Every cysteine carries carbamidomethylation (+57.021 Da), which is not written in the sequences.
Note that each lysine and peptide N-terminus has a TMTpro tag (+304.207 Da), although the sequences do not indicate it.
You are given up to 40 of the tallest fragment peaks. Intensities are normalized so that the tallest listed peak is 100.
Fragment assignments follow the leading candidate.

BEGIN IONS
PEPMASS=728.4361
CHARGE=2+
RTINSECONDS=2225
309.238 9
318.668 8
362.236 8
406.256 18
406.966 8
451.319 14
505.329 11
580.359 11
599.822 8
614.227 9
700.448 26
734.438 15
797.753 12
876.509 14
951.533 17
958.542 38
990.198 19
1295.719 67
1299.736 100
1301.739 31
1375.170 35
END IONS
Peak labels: b1+ = 406.256, y7+ = 951.533, b5+ = 734.438, b7+ = 876.509, y1+ = 451.319, b2+ = 505.329, y2+ = 580.359
Candidate: TVSAAAAEK (confidence 99%)
Formula: C51[13C]14H112N12[15N]4O20 | Calculated mass: 1454.8590 Da | Cleavages seen: 5 of 8 | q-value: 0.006 | Precursor neutral mass: 1454.858 Da

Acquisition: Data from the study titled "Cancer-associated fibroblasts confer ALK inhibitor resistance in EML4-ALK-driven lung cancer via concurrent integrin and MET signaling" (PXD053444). Sampled organism(s): Homo sapiens. Urea lysis, reduction/alkylation, Lys-C digestion, TMTpro 16-plex labelling, pooling, high-pH reversed-phase fractionation into 24 concatenated fractions; nanoLC C18 120-min gradient, Q Exactive HF-X, top-20 DDA. Sample details: run type: fraction series; extract: whole proteome (no phospho-enrichment); tmt channels: vehicle (DMSO) or ALK inhibitor (AL1), monoculture or coculture with fibroblasts, 4 replicates each; fraction: 13.